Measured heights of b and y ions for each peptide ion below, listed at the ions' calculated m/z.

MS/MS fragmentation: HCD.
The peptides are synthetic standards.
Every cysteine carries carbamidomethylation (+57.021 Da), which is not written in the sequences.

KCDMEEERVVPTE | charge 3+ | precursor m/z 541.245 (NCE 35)
148.060:100 (y1)
249.108:26 (y2)
289.133:9 (b2)
346.161:35 (y3)
404.160:10 (b3)
539.718:67 (b8++)
589.252:78 (b9++)
638.787:96 (b10++)
664.243:3 (b5)
667.301:2 (y11++)
687.313:7 (b11++)
737.837:7 (b12++)
793.286:3 (b6)
922.328:1 (b7)
1078.429:1 (b8)
1177.498:2 (b9)
1276.566:1 (b10)

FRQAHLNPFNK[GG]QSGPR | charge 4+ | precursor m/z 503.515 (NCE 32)
175.119:5 (y1)
272.172:7 (y2)
272.646:1 (y5++)
304.177:1 (b2)
320.669:25 (b5++)
329.193:23 (y3)
377.211:14 (b6++)
393.714:5 (y6++)
416.225:100 (y4)
434.233:61 (b7++)
457.909:4 (y11+++)
482.759:17 (b8++)
489.925:8 (b11+++)
503.272:15 (b4)
524.270:3 (y8++)
544.284:46 (y5)
556.293:13 (b9++)
572.797:15 (y9++)
613.315:29 (b10++)
640.331:27 (b5)
734.384:2 (b11++)
753.415:10 (b6)
786.422:5 (y6)
867.458:27 (b7)
900.465:5 (y7)
1047.533:3 (y8)

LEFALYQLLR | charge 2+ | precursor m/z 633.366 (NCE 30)
175.119:15 (y1)
243.134:96 (b2)
288.203:12 (y2)
390.202:27 (b3)
401.287:12 (y3)
403.250:5 (y6++)
461.239:19 (b4)
512.303:6 (y8++)
529.346:29 (y4)
574.324:4 (b5)
692.409:92 (y5)
805.493:69 (y6)
876.530:65 (y7)
1023.599:100 (y8)
1152.641:12 (y9)